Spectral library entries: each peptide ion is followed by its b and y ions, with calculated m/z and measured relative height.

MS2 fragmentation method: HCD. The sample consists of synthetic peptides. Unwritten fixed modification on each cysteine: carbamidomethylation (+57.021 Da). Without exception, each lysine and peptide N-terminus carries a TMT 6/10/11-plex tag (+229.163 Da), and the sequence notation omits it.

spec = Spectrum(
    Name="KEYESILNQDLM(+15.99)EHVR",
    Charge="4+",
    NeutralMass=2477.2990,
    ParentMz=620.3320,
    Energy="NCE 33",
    productMz=np.array([175.119,206.127,270.648,274.187,344.166,358.739,400.708,411.246,440.271,458.221,504.792,540.289,548.308,579.272,604.850,661.392,687.324,718.414,735.714,768.736,782.443,800.408,839.956,896.498,915.435,1043.494,1157.537,1208.693]),
    relInt=np.array([0.100,0.030,0.010,0.070,0.030,0.040,0.070,0.080,0.020,0.030,0.060,0.150,0.390,0.020,1.000,0.500,0.160,0.280,0.010,0.020,0.040,0.100,0.260,0.030,0.100,0.020,0.020,0.010]),
    annotation=["y1","y3^2","y4^2","y2","y5^2","b2^2","y6^2","y3","b3^2","y7^2","b4^2","y4","b5^2","y9^2","b6^2","b7^2","y5","b8^2","b14^3","b15^3","b9^2","y6","b10^2","b11^2","y7","y8","y9","b6"]
)

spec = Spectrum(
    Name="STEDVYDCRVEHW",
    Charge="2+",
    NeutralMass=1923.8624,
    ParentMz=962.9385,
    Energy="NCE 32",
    productMz=np.array([317.202,342.156,418.250,547.292,570.267,662.319,678.309,727.843,761.388,792.364,860.894,886.399,924.451,1001.426,1039.478,1164.489,1263.557,1378.584]),
    relInt=np.array([0.170,0.130,0.070,0.130,0.030,0.660,0.070,0.050,0.140,0.480,0.680,1.000,0.100,0.060,0.720,0.050,0.250,0.050]),
    annotation=["b1","y2","b2","b3","y4","b4","b9^2","b10^2","b5","b11^2","b12^2","y6","b6","y7","b7","y8","y9","y10"]
)

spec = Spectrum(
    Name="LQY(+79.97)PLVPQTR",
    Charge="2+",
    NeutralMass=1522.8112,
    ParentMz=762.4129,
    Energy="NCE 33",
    productMz=np.array([175.119,276.167,343.254,404.225,471.313,501.278,600.346,713.430,714.343,810.483,924.479,1023.548,1053.513,1181.571,1248.659,1349.707]),
    relInt=np.array([0.180,0.080,0.320,0.010,0.200,1.000,0.070,0.360,0.230,0.190,0.120,0.490,0.060,0.020,0.020,0.030]),
    annotation=["y1","y2","b1","y3","b2","y4","y5","y6","b3","y7","b5","b6","y8","y9","b8","b9"]
)

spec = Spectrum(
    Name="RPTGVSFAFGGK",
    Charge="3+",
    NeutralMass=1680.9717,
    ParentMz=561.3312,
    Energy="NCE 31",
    productMz=np.array([193.639,292.690,319.197,321.200,370.734,376.276,386.271,414.250,433.297,487.785,490.319,523.303,596.837,625.348,637.387,653.859,708.424,740.462,827.494,855.493,974.562,1045.599]),
    relInt=np.array([0.010,0.010,0.140,0.030,0.040,0.130,0.030,0.160,0.250,0.400,1.000,0.860,0.390,0.170,0.630,0.030,0.270,0.040,0.080,0.050,0.080,0.210]),
    annotation=["b1^2","b3^2","y4^2","b4^2","b5^2","y1","b1","b6^2","y2","b7^2","y3","b8^2","b9^2","b10^2","y4","b11^2","y5","b5","b6","y6","b7","b8"]
)

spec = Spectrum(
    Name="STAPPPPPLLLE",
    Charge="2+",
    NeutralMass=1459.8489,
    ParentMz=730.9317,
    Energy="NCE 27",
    productMz=np.array([148.060,261.145,374.229,418.250,489.287,584.365,586.340,681.418,683.393,778.471,780.445,875.524,877.498,972.576,1087.635,1200.719]),
    relInt=np.array([0.074,0.259,0.056,0.056,1.000,0.037,0.333,0.185,0.241,0.148,0.222,0.056,0.037,0.204,0.667,0.444]),
    annotation=["y1","y2","y3","b2","b3","y5","b4","y6","b5","y7","b6","y8","b7","y9","b9","b10"]
)

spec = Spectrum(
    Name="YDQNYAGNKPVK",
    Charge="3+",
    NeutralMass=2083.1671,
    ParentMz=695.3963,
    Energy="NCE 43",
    productMz=np.array([376.276,393.234,465.331,475.344,508.260,522.352,550.863,572.397,586.382,636.319,667.913,724.935,750.362,756.896,846.478,913.425,929.655,984.462,1041.484,1100.719,1155.527,1171.756]),
    relInt=np.array([0.670,0.250,0.090,0.100,0.850,0.040,0.080,1.000,0.070,0.250,0.050,0.030,0.420,0.120,0.040,0.220,0.040,0.130,0.050,0.050,0.130,0.050]),
    annotation=["y1","b1","y4^2","y2","b2","y5^2","y6^2","y3","y7^2","b3","y8^2","y9^2","b4","b9^2","y11^2","b5","y4","b6","b7","y6","b8","y7"]
)

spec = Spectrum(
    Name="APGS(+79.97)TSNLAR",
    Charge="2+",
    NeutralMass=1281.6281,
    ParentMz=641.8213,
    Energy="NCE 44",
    productMz=np.array([175.119,246.156,301.207,359.240,455.282,473.283,560.315,622.280,661.363]),
    relInt=np.array([1.000,0.140,0.900,0.080,0.110,0.090,0.100,0.030,0.110]),
    annotation=["y1","y2","b1","y3","b3","y4","y5","b4","y6"]
)